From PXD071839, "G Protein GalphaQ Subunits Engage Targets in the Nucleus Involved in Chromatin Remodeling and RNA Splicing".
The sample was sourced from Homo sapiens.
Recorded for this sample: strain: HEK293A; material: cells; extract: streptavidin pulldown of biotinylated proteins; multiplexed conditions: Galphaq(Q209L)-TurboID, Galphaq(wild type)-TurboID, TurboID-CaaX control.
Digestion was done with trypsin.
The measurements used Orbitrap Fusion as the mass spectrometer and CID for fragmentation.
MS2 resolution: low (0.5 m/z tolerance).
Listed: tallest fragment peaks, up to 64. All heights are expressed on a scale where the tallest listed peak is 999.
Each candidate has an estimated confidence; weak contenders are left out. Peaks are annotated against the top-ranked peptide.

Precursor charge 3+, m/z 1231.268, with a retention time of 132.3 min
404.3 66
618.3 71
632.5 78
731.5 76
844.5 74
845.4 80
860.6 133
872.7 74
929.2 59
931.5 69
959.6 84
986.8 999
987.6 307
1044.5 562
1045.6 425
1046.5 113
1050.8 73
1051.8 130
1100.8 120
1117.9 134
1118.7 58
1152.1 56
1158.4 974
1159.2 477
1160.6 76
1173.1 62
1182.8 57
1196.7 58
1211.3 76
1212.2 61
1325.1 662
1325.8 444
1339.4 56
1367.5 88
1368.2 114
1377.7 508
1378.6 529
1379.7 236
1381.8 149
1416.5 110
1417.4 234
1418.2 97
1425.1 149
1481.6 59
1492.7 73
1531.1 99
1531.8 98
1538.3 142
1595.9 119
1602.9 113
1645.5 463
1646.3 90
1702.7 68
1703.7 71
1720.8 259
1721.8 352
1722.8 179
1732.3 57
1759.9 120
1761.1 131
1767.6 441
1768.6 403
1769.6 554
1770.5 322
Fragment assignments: b17++ (986.8) | b20++ (1158.4) | b23++ (1325.1) | y8 (1044.5) | y11 isotope (1378.6) | y11 (1377.7) | y8 isotope (1045.6) | y14 (1720.8) | b25++ (1425.1) | y18++ (1117.9) | b5 (860.6) | b19++ (1100.8) | y26++ or b25-NH3++ (1416.5) | y28++ (1531.1) | y25++ (1367.5) | b6 (959.6) | b3 (632.5) | b4 (731.5) | b15++ (872.7) | y6 (844.5) | y12 (1492.7) | y4 (618.3) | y7 (931.5) | y14-H2O (1702.7) | b1 (404.3) | y19-H2O++ (1173.1) | b16++ (929.2)
Best match: [TMTpro]-VVEVEVGGGAAGERELDEVDMSDLSPEEQWR
Conf.: 99%
Other contenders: none
Molecular formula: C150[13C]7H248N40[15N]2O58S
Explained intensity: 50%
Cleavages seen: 15 of 30
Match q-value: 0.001
Protein's organism: Homo sapiens
Neutral mass: 3690.782 Da
Cleavage: one end was not made by the enzyme